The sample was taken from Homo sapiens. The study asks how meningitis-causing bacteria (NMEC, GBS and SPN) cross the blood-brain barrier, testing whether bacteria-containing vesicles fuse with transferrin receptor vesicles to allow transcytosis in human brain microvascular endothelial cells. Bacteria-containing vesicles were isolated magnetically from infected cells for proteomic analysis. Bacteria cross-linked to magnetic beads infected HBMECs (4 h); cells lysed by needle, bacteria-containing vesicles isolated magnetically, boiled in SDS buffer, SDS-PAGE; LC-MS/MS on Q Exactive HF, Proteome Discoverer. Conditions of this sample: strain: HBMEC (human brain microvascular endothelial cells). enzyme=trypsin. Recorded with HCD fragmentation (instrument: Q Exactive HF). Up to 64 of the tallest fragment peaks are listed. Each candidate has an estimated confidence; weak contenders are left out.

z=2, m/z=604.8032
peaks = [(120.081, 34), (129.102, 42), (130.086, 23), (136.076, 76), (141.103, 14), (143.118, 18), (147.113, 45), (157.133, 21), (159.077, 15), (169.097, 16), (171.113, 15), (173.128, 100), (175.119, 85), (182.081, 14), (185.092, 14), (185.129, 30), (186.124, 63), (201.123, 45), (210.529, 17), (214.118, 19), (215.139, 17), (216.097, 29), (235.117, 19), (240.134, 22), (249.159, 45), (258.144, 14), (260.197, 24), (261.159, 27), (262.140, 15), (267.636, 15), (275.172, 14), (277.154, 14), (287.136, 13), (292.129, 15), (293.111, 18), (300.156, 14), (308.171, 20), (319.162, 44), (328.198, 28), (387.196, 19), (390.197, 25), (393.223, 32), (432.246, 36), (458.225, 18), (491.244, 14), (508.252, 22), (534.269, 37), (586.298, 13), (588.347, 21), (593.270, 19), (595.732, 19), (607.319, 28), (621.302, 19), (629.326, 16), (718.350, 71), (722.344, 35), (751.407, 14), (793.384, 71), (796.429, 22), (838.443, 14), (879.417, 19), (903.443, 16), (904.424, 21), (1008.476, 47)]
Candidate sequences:
* SLSQADVDAFR	0.99
Mods: none | Mass error: +7.1 ppm | Matched intensity: 29% | Cleavages seen: 7 of 10 | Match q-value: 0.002 | Protein match: Isoform 3 of Cysteine--tRNA ligase, cytoplasmic (CARS1, P49589-3) | Location: 42-52 | Organism: Homo sapiens | Peptide ends: one end was not made by the enzyme
What each peak is:
ion	m/z
immonium F	120.081
a(2)	173.128
y(1)	175.119
b(2)	201.123
internal SQA	287.136
y(3)	393.223
y(4)	508.252
y(5)	607.319
y(6)	722.344
y(7)	793.384
y(9)	1008.476